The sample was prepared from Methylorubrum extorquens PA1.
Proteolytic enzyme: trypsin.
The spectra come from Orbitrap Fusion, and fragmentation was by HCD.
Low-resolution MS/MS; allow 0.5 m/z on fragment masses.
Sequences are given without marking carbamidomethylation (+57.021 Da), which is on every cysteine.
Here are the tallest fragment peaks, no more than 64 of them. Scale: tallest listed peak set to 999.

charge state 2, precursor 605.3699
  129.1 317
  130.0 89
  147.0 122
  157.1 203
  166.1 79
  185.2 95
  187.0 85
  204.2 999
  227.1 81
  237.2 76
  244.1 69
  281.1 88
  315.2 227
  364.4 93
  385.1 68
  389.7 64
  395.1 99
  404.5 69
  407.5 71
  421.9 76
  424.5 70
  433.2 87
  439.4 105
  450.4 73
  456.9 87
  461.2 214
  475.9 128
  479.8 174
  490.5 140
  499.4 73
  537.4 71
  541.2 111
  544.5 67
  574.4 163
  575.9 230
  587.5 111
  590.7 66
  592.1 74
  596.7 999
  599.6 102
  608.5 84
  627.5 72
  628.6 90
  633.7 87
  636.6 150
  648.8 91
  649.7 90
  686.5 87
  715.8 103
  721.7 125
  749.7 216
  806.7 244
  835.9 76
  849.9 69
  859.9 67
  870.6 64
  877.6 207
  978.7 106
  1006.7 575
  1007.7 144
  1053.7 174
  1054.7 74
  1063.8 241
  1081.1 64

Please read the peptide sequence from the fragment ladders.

Precursor (2+) at m/z 605.3699: neutral mass 1208.725 Da.

y ladder from the C-terminus, baseline water + proton = 19.018:
y2 204.2: +185.2 = a mass that would fit A + N, or G + K/Q
y? 461.2: +257.0 = a mass that would fit A + W, or C(+57.02) + P, or E + K/Q, or R + T
y? 574.4: +113.2 = L/I
y? 1053.7: +479.3 = a stretch of undetermined residues
Last y ion to whole peptide (MH+): 156.0 = R

b ions read from the N-terminal end; the starting point is a proton (1.007):
b? 424.5: +423.5 = a stretch of undetermined residues
b? 537.4: +112.9 = L/I
b? 636.6: +99.2 = V
b? 749.7: +113.1 = L/I
b? 806.7: +57.0 = G
b? 877.6: +70.9 = A
b? 1006.7: +129.1 = E
b? 1063.8: +57.1 = G
From the last b ion to the whole peptide (MH+, less water): 127.9 = K/Q

Joining the ladders at b 424.5 and y 1053.7: 267.5 = a stretch of undetermined residues

Putting the steps together: R[267.5 Da]LVLGAEG(K/Q). This is not a full sequence. L is written for L/I.

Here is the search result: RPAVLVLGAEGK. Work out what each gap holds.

267.5 = PAV (calculated 267.158)
Total: 1208.724 Da calculated, 1208.725 Da from the precursor.

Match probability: 0.99
Matched peaks: 204.2 y2 | 596.7 precursor-H2O^2 | 1006.7 b10 | 129.1 a1 or y1-H2O | 806.7 b8 | 1063.8 b11 | 749.7 b7 | 461.2 y5 | 877.6 b9 | 1053.7 y11 | 574.4 y6 | 636.6 b6 | 1007.7 b10 13C | 978.7 a10 | 439.4 b9^2 | 608.5 a6 | 237.2 b2-NH3 | 1054.7 y11 13C | 537.4 b5 | 424.5 b4